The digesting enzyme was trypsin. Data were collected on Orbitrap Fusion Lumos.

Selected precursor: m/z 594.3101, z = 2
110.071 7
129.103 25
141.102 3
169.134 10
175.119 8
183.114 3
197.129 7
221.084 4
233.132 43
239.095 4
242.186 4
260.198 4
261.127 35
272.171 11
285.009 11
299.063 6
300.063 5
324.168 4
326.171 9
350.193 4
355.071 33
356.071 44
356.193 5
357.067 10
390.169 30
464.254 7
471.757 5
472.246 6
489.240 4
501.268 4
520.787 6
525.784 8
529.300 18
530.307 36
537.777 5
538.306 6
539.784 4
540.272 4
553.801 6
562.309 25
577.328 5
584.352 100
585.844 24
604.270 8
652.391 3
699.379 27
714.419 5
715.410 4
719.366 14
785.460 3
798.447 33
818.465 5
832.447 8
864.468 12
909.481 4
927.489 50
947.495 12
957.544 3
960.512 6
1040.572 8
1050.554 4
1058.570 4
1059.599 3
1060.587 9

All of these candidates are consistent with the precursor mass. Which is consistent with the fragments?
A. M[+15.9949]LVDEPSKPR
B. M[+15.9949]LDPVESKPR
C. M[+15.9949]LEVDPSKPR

Option C. The matched b and y ions number 9 for A, 8 for B and 14 for C.

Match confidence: 0.99
Labelled peaks:
175.119: y1
197.129: b2-CH4SO
233.132: a2
261.127: b2
272.171: y2
326.171: b3-CH4SO
350.193: y6++
390.169: b3
464.254: y8++
489.240: b4
520.787: y9++
562.309: parent-CH4SO++
584.352: y5
604.270: b5
699.379: y6
798.447: y7
909.481: y8-H2O
927.489: y8
1040.572: y9